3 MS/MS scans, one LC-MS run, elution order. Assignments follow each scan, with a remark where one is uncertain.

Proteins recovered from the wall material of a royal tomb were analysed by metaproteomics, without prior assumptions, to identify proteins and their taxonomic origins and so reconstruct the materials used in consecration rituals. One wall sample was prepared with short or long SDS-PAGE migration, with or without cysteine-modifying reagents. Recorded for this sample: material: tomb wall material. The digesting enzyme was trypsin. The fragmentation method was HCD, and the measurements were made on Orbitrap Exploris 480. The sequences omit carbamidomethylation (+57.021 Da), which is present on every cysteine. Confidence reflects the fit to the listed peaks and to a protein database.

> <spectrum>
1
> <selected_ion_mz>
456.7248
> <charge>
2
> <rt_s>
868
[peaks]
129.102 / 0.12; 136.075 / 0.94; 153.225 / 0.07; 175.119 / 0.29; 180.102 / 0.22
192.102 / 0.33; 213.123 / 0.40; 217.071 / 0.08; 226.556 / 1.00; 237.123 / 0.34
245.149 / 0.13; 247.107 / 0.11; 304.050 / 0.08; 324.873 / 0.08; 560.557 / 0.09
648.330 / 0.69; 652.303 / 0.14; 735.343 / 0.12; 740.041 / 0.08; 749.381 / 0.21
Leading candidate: no reliable match
Observed mass: 911.435 Da

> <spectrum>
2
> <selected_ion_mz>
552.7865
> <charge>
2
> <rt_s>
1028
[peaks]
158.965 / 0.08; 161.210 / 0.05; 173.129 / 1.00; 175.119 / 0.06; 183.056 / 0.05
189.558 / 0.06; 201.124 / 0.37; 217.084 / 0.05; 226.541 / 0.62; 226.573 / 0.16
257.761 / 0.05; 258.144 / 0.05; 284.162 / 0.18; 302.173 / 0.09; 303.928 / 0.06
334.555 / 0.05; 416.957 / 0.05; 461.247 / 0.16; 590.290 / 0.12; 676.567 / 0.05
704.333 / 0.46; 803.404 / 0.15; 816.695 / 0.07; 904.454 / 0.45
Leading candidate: SITVNEAQSR
Posterior probability: 95%
Theoretical neutral mass: 1103.5571 Da | Share of listed intensity explained: 68% | Observed mass: 1103.558 Da | Order not shown by the fragments: S1-I2, A7-S9
Labelled peaks: a2+ (173.129), y1+ (175.119), b2+ (201.124), b3-H2O+ (284.162), b3+ (302.173), y4+ (461.247), y5+ (590.290), y6+ (704.333), y7+ (803.404), y8+ (904.454)

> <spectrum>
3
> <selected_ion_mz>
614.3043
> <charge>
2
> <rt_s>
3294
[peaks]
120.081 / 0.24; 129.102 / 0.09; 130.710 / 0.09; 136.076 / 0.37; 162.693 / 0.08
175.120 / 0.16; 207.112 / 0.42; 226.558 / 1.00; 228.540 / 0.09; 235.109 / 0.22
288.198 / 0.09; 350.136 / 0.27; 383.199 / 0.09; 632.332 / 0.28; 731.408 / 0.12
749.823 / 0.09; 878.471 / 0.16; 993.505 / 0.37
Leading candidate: AYDFVSQEIR
Posterior probability: 95%
Theoretical neutral mass: 1226.5932 Da | Share of listed intensity explained: 62% | Observed mass: 1226.594 Da | Order not shown by the fragments: A1-Y2, S6-I9
Labelled peaks: immonium F (120.081), immonium Y (136.076), y1+ (175.120), a2+ (207.112), b2+ (235.109), b3+ (350.136), y5+ (632.332), y6+ (731.408), y7+ (878.471), y8+ (993.505)